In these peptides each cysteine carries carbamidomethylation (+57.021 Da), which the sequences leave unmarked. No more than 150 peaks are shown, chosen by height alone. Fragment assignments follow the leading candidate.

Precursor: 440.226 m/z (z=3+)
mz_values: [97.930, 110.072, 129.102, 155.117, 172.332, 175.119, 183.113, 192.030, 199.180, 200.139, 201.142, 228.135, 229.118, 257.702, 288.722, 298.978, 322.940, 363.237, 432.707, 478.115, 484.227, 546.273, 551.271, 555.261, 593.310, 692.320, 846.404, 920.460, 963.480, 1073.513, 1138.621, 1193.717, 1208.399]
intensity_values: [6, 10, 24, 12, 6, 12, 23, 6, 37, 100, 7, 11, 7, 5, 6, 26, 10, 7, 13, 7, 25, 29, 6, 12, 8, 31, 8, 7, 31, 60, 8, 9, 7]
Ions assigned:
- H immonium, 110.07
- y1, 175.12
- a2, 200.14
- a2 13C, 201.14
- b2, 228.14
- y8(2+), 432.71
- y4, 484.23
- y10(2+), 546.27
- y5, 555.26
- y6, 692.32
- y8-18, 846.40
- y9, 963.48
- y10-18, 1073.51
Candidates, best first: {"NIQVATHAHGDR": "99%"}
Modified residues: none
Theoretical neutral mass: 1317.6538 Da
Share of listed intensity explained: 60%
Bond coverage: 7 of 11
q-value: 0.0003
Taxon: Nematostella vectensis

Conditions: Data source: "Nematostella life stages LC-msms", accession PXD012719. Sample source (organism): Nematostella vectensis. enzyme=trypsin. Analysis was carried out on Q Exactive. Charge deconvolution was applied to those fragments whose charge was readable.